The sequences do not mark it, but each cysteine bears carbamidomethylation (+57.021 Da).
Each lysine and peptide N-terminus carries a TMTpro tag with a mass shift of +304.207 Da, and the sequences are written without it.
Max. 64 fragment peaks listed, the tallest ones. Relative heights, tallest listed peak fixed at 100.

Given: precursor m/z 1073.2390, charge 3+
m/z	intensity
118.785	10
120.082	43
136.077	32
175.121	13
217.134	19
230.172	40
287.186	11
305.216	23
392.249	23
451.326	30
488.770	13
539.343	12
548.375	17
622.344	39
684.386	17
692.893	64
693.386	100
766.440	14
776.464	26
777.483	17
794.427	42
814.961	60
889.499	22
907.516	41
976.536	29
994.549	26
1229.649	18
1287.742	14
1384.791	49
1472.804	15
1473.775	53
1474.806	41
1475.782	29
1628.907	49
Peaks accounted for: y_1 at 451.326, y_8 at 1287.742, y_9 at 1384.791, y_9^2+ at 692.893, y_10^2+ at 766.440, y_11 at 1628.907, y_11^2+ at 814.961, b_1 at 392.249, b_3 at 622.344, b_4 at 693.386, b_5 at 794.427, b_6 at 907.516, b_7 at 994.549, b_11 at 1474.806, y_9-NH3^2+ at 684.386, b_6-H2O at 889.499, b_7-H2O at 976.536, immonium F at 120.082, immonium Y at 136.077, intact tag at 305.216
Match: STEATLSFGYLDPFPPEERPEVK - high
Mods: only the fixed ones; Elemental formula: C135[13C]14H227N29[15N]4O45; Intensity explained: 72%; Backbone bonds with an ion: 12 of 22; Protein's organism: Mus musculus; Observed mass: 3216.695 Da

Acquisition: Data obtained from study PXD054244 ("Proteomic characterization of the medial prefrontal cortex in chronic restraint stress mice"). Sample organism: Mus musculus. Protease: trypsin. Spectrometer: Orbitrap Fusion Lumos.